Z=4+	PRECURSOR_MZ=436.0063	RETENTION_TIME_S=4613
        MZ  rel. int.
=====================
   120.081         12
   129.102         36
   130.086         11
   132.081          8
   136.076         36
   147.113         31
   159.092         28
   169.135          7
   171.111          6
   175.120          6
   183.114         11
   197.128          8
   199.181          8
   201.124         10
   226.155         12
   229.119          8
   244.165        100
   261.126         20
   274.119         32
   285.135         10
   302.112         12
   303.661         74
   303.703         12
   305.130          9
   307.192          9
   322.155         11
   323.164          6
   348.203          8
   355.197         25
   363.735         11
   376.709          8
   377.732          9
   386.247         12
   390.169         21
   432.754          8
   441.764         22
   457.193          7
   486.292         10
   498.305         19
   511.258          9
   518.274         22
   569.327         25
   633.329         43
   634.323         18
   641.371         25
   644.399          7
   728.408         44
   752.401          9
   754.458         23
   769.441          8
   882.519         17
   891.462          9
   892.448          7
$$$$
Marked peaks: y1 +K at 147.11; y2 +P at 244.17; y4 +LE at 486.29; y5 +M[Oxidation] at 633.33; b5 at 641.37; b6 +L at 754.46; b6^2 at 377.73; b7 +Q at 882.52; b7^2 at 441.76; b8^2 +L at 498.31; y1-H2O at 129.10; y1-NH3 at 130.09; y2-H2O at 226.16; y3-H2O at 355.20; y5-CH4SO at 569.33; y6-H2O at 728.41; b4-NH3 at 511.26; b7-H2O^2 at 432.75; LM[Oxidation] internal at 261.13; M[Oxidation]LE internal at 390.17
Proposed peptide: KRNEILQLLM[Oxidation]LEPK [almost certain]
Modified residues: oxidation on M10; Theoretical neutral mass: 1739.9968 Da; Intensity explained: 53%; Bonds covered: 8 of 13; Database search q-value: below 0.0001; Protein match: Fe-S cluster assembly ATPase SufC (sufC, A0AAX1K0V3); Organism: Streptococcus mutans; Residues whose order the peaks leave open: K1-I5, L11-E12

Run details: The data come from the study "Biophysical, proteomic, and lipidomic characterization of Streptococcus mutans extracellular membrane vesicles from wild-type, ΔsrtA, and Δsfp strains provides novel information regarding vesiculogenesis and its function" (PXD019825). Species of origin: Streptococcus mutans serotype C. Cleaved with trypsin. The measurements were made on Q Exactive HF.